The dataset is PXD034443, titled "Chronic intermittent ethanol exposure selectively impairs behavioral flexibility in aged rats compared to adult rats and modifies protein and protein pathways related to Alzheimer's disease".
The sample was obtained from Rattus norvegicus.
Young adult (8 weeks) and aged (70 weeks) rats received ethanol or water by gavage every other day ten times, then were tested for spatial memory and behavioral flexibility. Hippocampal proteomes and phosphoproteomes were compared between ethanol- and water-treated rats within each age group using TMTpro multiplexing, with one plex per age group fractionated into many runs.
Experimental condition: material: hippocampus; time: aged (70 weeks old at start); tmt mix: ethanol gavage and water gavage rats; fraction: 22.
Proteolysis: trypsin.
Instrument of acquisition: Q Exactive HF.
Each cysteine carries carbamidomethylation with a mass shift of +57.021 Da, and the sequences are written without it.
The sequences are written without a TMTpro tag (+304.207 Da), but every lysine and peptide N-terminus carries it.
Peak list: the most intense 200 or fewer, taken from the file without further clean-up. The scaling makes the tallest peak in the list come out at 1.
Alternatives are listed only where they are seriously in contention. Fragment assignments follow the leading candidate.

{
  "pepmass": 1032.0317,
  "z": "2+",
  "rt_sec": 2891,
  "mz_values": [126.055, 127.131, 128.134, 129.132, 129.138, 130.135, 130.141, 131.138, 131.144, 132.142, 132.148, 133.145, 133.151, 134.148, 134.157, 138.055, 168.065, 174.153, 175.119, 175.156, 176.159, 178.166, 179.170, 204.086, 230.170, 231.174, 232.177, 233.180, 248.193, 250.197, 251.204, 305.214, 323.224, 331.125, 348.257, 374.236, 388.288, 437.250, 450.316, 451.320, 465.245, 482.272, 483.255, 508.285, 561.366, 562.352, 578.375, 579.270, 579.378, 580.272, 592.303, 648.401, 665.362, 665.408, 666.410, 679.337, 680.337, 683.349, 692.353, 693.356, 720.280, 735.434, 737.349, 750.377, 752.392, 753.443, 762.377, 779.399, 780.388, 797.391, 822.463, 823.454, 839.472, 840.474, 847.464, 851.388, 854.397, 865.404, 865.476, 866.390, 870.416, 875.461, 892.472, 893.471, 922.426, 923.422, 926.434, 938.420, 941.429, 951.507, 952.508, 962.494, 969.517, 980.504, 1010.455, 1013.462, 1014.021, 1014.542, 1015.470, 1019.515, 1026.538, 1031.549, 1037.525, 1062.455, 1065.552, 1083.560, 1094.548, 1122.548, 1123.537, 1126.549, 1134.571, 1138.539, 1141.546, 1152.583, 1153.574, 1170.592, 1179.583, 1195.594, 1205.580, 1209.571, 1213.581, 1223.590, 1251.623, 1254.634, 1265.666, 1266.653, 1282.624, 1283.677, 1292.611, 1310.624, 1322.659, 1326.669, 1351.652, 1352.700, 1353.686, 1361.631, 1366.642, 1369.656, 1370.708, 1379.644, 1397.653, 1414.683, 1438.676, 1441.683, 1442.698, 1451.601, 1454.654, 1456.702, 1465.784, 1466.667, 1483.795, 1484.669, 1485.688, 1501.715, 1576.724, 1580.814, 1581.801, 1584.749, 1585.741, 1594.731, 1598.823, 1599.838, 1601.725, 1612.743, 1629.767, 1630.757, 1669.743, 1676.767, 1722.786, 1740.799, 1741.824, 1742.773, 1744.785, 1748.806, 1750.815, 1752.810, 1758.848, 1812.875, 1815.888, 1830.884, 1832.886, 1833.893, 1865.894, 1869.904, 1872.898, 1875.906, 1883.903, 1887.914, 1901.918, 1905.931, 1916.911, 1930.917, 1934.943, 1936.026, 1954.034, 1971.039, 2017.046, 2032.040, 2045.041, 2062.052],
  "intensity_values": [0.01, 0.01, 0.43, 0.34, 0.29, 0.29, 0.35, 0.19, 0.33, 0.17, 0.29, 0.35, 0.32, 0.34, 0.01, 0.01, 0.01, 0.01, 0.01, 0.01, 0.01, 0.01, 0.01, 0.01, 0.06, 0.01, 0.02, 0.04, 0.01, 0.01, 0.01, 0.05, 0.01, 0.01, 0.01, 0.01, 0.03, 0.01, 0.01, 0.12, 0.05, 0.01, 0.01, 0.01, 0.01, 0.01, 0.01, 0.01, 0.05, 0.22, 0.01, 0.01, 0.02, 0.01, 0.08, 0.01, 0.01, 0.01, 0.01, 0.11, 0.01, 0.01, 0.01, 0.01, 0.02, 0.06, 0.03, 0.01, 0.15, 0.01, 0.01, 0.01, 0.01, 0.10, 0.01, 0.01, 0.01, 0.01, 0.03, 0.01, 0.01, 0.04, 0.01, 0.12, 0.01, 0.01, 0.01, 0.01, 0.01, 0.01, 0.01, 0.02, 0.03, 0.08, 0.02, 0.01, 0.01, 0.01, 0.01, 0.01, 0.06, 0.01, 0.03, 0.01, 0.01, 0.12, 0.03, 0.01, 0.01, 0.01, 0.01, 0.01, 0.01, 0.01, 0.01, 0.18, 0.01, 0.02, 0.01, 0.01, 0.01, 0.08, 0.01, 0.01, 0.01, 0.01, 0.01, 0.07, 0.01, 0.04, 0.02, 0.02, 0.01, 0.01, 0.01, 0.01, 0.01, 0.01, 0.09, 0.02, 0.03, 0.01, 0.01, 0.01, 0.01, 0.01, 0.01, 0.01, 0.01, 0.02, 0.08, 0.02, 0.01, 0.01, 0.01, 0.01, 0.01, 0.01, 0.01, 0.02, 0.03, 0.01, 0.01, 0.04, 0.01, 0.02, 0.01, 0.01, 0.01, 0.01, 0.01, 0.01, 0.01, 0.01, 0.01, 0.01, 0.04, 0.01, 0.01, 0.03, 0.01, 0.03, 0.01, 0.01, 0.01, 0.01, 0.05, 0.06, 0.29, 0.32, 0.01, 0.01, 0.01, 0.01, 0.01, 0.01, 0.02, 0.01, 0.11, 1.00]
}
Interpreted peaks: 451.320 -> y1+, 579.378 -> y2+, 666.410 -> y3+, 753.443 -> y4+, 840.474 -> y5+, 969.517 -> y6+, 1026.538 -> y7+, 1083.560 -> y8+, 1170.592 -> y9+, 1283.677 -> y10+, 1370.708 -> y11+, 1483.795 -> y12+, 1598.823 -> y13+, 465.245 -> b1+, 580.272 -> b2+, 693.356 -> b3+, 780.388 -> b4+, 893.471 -> b5+, 980.504 -> b6+, 1037.525 -> b7+, 1094.548 -> b8+, 1223.590 -> b9+, 1310.624 -> b10+, 1397.653 -> b11+, 1612.743 -> b13+, 561.366 -> y2-H2O+, 562.352 -> y2-NH3+, 648.401 -> y3-H2O+, 735.434 -> y4-H2O+, 822.463 -> y5-H2O+, 823.454 -> y5-NH3+, 951.507 -> y6-H2O+, 1065.552 -> y8-H2O+, 1152.583 -> y9-H2O+, 1265.666 -> y10-H2O+, 1266.653 -> y10-NH3+, 1352.700 -> y11-H2O+, 1353.686 -> y11-NH3+, 1465.784 -> y12-H2O+, 1580.814 -> y13-H2O+, 762.377 -> b4-H2O+, 875.461 -> b5-H2O+, 962.494 -> b6-H2O+, 1019.515 -> b7-H2O+, 1205.580 -> b9-H2O+, 1292.611 -> b10-H2O+, 1379.644 -> b11-H2O+, 1466.667 -> b12-H2O+, 1594.731 -> b13-H2O+, 437.250 -> a1+, 665.362 -> a3+, 752.392 -> a4+, 865.476 -> a5+, 952.508 -> a6+, 1195.594 -> a9+, 1282.624 -> a10+, 1369.656 -> a11+, 1584.749 -> a13+, 331.125 -> int. SGGE, 305.214 -> whole tag, 127.131 -> tag reporter, 128.134 -> tag reporter, 129.132 -> tag reporter, 129.138 -> tag reporter, 130.135 -> tag reporter, 130.141 -> tag reporter, 131.138 -> tag reporter, 131.144 -> tag reporter, 132.142 -> tag reporter, 132.148 -> tag reporter, 133.145 -> tag reporter, 133.151 -> tag reporter, 134.148 -> tag reporter, 134.157 -> tag reporter, 1585.741 -> a13+ isotope, 1599.838 -> y13+ isotope
Interpretation: CDLSLSGGESSSQK
Reliability: 0.99
Competing matches: -
Elemental formula: C72[13C]14H145N19[15N]4O32S
Intensity explained: 69%
Backbone bonds with an ion: 13 of 13